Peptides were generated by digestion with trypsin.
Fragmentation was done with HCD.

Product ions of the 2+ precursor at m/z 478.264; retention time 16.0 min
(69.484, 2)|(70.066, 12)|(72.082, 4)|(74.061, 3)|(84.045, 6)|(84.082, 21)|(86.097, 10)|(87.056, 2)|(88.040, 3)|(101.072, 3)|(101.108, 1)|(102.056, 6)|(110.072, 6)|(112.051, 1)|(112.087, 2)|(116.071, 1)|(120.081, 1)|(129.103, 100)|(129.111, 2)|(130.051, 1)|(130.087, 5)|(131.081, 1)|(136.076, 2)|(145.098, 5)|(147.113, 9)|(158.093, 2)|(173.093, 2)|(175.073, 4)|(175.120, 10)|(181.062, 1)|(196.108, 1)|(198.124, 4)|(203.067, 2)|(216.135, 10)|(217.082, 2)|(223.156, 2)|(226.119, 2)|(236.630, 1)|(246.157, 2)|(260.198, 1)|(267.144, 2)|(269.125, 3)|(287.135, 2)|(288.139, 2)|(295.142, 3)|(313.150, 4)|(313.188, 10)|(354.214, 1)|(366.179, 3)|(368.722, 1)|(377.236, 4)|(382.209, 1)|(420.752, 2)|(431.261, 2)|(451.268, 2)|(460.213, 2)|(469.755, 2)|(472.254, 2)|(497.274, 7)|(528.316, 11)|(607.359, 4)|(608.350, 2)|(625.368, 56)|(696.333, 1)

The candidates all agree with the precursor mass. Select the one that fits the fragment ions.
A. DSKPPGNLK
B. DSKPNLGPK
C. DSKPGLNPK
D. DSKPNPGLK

Candidate A, DSKPPGNLK. The matched b and y ions number 11 for A, 7 for B, 7 for C and 9 for D.

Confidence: 99%
Marked peaks: 147.113: y(1), 260.198: y(2), 431.261: y(4), 216.135: y(4) 2+, 528.316: y(5), 625.368: y(6), 313.188: y(6) 2+, 377.236: y(7) 2+, 420.752: y(8) 2+, 203.067: b(2), 696.333: b(7), 129.103: y(1)-H2O, 130.087: y(1)-NH3, 368.722: y(7)-NH3 2+, 313.150: b(3)-H2O, 88.040: a(1), 175.073: a(2), 469.755: parent-NH3 2+, 269.125: internal-PGN, 366.179: internal-PPGN, 382.209: internal-PGNL, 70.066: imm(P), 84.082: imm(K-NH3), 86.097: imm(L/I), 87.056: imm(N), 101.108: imm(K)